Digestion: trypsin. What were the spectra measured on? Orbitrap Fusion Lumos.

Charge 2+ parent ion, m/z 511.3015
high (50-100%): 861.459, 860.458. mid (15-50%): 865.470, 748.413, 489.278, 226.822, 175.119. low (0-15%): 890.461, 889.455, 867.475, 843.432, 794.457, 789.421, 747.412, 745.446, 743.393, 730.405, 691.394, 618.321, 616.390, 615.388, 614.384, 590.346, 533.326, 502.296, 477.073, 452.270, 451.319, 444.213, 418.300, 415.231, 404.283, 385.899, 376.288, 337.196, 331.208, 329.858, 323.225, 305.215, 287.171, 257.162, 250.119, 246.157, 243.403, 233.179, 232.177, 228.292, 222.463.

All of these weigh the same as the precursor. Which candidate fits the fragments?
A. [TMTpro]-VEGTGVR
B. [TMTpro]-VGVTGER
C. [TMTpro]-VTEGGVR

Answer: A ([TMTpro]-VEGTGVR).

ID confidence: 99%
Peak identities: 489.278 [y5]; 175.119 [y1]; 748.413 [b5]; 533.326 [b2]; 618.321 [y6]; 404.283 [b1]; 691.394 [b4]; 502.296 [prec-H2O^2]; 305.215 [tag ion]; 590.346 [b3]; 376.288 [a1]; 415.231 [y4-NH3]; 257.162 [y2-NH3]; 730.405 [b5-H2O]; 331.208 [y3]